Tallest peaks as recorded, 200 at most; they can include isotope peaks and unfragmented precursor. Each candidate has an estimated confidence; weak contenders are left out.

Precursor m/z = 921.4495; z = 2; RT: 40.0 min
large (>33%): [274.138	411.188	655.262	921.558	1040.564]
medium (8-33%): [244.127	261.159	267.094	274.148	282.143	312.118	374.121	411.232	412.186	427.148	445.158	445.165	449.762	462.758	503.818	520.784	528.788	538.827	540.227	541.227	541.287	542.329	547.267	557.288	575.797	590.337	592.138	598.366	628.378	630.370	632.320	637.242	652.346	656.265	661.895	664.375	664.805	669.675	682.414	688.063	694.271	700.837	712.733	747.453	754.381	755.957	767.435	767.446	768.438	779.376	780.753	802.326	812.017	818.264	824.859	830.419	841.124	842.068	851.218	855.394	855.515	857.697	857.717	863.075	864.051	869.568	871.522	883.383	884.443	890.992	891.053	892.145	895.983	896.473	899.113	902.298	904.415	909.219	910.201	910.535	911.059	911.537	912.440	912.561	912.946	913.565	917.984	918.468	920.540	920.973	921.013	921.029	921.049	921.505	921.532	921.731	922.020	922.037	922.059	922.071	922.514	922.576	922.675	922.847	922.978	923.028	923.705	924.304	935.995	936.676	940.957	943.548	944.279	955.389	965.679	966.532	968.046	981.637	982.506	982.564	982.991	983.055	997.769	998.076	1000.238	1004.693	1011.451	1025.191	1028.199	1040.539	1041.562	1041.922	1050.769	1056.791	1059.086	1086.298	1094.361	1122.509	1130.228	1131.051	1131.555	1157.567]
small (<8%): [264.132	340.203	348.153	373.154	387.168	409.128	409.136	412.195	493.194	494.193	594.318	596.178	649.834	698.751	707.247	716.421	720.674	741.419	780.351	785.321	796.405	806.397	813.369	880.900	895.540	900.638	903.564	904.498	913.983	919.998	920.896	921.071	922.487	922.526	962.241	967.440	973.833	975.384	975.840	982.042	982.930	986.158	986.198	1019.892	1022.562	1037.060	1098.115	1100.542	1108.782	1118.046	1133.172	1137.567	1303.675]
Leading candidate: [-17.0265]-QVAEEDFPLAEKDLPSA
P(correct): 0.90
PTMs: cyclisation to pyroglutamate on the N-terminus; Calculated monoisotopic mass: 1840.8731 Da; Precursor mass error: +6.2 ppm; Explained intensity: 19%; Bonds covered: 7 of 16; Protein: Lithostathine-2 (Reg2, Q08731); Species: Mus musculus
Peak assignments: [(264.132, "b3-H2O"), (274.138, "y3"), (282.143, "b3"), (374.121, "int(EED)"), (411.188, "b4"), (412.195, "b4 iso1"), (445.158, "int(AEED)"), (520.784, "y10++"), (540.227, "b5"), (594.318, "y11++"), (637.242, "b6-H2O"), (655.262, "b6"), (656.265, "b6 iso1"), (802.326, "b7"), (830.419, "y8"), (912.440, "precursor-H2O++"), (912.946, "precursor-H2O++ iso1"), (1022.562, "y10-H2O"), (1040.564, "y10"), (1041.562, "y10 iso1")]

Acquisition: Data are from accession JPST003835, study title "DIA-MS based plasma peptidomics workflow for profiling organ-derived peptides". Source organism: Mus musculus. Conditions of this sample: material: pancreas; extract: endogenous peptide extract. Protease treatment was omitted before the peptides were measured. The peptides were measured on timsTOF HT.